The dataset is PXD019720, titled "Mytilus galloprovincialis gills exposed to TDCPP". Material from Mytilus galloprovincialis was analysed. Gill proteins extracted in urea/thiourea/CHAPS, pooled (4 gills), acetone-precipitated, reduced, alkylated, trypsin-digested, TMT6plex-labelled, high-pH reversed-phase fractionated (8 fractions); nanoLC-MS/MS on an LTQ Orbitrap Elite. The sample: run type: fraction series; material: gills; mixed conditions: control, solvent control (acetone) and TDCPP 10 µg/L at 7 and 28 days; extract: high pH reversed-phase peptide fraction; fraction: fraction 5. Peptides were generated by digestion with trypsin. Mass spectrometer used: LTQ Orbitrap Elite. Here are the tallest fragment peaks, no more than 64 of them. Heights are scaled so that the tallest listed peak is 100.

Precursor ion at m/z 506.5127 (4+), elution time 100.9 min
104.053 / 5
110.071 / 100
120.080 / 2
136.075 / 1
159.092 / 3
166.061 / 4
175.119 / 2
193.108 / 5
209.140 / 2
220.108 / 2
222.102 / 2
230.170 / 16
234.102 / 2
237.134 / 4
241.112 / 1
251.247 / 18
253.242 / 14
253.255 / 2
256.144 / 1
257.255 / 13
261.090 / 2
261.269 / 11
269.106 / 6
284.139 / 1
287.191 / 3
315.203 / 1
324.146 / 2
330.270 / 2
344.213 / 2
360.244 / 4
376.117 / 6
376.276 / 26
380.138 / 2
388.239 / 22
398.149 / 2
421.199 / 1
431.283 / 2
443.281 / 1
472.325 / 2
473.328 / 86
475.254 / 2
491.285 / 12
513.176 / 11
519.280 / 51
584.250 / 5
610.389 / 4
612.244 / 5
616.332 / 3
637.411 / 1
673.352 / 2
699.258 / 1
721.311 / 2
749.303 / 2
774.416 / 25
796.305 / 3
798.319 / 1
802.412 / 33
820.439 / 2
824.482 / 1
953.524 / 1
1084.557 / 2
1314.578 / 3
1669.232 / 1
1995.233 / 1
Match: (tmt)-GTMPWHMEDVHPK(tmt)
Reliability: very strong
Chemical formula: C85[13C]8H141N21[15N]2O23S2
Monoisotopic mass: 2022.0221 Da
Mass error: -0.2 ppm
Matched intensity: 80%
Cleavages seen: 12 of 12
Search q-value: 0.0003
Organism: Mytilus galloprovincialis
Order not fixed by the main ion series: none
Assignments:
y1 376.276
y2 473.328
y3 610.389
y5 824.482
y6 953.524
y7 1084.557
b1 287.191
b2 388.239
b3 519.280
b4 616.332
b5 802.412
b9 1314.578
a2 360.244
a3 491.285
a5 774.416
int(VH-CO) 209.140
int(VH) 237.134
int(HM-CO) 241.112
int(PW-CO) 256.144
int(ME) 261.090
int(HM) 269.106
int(PW) 284.139
int(WH) 324.146
int(MED) 376.117
int(HME-H2O) 380.138
int(HME) 398.149
int(PWH) 421.199
int(HMED) 513.176
int(PWHMED) 796.305
imm(M) 104.053
imm(H) 110.071
imm(W) 159.092
whole tag 230.170